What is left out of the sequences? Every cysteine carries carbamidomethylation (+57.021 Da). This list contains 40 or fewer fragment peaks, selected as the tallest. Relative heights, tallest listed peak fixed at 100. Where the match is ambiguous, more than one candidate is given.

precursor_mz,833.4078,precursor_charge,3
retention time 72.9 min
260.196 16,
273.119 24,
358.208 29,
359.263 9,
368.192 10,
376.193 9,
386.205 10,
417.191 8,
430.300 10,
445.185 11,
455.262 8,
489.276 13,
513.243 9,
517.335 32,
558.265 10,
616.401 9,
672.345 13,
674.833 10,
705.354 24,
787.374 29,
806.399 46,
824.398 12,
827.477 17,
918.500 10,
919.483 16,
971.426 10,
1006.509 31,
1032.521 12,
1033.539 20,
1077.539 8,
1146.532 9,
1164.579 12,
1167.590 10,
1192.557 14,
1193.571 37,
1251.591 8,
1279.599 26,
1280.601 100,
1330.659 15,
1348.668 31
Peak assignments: y7 (806.399); y13 (1348.668); y9 (1006.509); y6 (705.354); y8 (919.483); y13-H2O (1330.659); y4 (489.276); y11 (1164.579); b4 (445.185); y13(2+) (674.833); b5 (558.265); y3 (376.193); y10 (1077.539); a4 (417.191)
Peptide: GCNLILNYTTPSSASLTSELSNR (confidence 0.99)
Formula: C104H172N30O39S | Theoretical neutral mass: 2497.2119 Da | Precursor error: -4.1 ppm | Share of listed intensity explained: 33% | Bonds covered: 11 of 22 | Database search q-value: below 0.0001 | Protein: Ketoreductase domain-containing protein (SMACR_05535, A0A8S8ZXI2) | Residues: 32-54 | Taxon: Sordaria macrospora | Measured neutral mass: 2497.202 Da | Order taken from the database: G1-L4, L6-T10, P11-S12, S18-E19, S21-R23

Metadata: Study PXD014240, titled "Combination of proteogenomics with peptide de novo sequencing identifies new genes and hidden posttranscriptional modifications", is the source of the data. Organism(s): Sordaria macrospora. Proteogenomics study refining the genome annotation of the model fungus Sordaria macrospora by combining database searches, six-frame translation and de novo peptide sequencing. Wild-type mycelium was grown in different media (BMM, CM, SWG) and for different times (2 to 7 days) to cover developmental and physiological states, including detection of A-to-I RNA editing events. Recorded for this sample: strain: R19027 (wild type); genotype: wild type; genome: PRJNA391581; material: mycelium; time: 7 days; medium: BMM liquid medium; method: trypsin digestion, pH 8. Proteolysis was carried out with trypsin.